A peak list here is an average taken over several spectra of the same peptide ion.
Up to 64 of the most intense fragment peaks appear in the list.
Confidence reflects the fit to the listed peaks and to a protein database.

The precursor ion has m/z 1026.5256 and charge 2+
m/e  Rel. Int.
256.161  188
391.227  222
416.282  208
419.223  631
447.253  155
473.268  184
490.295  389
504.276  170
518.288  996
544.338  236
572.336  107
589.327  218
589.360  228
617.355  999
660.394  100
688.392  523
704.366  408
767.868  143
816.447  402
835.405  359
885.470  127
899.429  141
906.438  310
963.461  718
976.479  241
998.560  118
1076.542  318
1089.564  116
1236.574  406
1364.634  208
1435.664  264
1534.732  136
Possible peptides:
#1 AALYVVAQC[Carbamidomethyl]LGAMC[Carbamidomethyl]GAGLVK | 99%
Chemical formula: C89H150N24O25S3
Calculated mass: 2051.0366 Da
Bond coverage: 13 of 19
What each peak is:
617.355 → b6
518.288 → b5
963.461 → y10
419.223 → b4
688.392 → b7
704.366 → y7
1236.574 → y12
816.447 → b8
490.295 → a5
835.405 → y8
1076.542 → y11
906.438 → y9
1435.664 → y14
976.479 → b9
544.338 → y6
589.360 → a6
391.227 → a4
416.282 → y4
1364.634 → y13
256.161 → b3
447.253 → int. ALYV
767.868 → y15++
1534.732 → y15
1089.564 → b10
660.394 → a7

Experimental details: Origin (species): Zea mays. Fragmented using CID.